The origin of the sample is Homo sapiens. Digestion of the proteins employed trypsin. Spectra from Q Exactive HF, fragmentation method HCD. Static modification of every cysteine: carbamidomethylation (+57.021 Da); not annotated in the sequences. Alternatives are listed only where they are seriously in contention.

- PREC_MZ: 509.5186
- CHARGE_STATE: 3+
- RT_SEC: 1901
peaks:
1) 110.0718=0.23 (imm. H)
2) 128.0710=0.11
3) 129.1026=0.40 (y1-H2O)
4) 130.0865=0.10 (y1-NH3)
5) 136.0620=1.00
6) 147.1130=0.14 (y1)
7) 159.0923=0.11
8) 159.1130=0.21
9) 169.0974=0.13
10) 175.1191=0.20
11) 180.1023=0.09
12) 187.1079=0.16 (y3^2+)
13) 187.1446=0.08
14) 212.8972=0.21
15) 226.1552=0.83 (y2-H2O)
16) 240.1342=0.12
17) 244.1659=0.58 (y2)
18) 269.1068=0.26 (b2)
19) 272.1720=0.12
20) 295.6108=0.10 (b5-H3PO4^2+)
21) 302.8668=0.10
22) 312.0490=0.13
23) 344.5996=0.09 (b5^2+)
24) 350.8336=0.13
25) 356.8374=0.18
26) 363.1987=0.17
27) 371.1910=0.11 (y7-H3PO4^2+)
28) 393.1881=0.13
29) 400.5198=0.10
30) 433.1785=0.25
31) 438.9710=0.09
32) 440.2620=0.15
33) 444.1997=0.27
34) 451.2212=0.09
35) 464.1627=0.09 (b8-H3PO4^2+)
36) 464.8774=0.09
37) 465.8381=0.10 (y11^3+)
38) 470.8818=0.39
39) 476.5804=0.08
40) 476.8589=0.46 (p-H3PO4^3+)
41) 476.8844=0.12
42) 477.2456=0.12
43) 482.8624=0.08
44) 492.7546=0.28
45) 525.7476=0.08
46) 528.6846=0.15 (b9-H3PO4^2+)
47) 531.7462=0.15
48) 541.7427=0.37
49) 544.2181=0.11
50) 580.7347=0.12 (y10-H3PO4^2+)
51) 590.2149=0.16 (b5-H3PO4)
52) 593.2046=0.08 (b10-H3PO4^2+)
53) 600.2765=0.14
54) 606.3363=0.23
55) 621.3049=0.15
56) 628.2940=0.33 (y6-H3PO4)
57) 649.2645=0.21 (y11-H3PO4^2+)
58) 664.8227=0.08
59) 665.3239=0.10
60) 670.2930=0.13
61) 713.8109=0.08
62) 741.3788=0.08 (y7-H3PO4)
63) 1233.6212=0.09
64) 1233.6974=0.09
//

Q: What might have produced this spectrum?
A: MHDS[Phospho]HLGS[Phospho]EEPK (99%)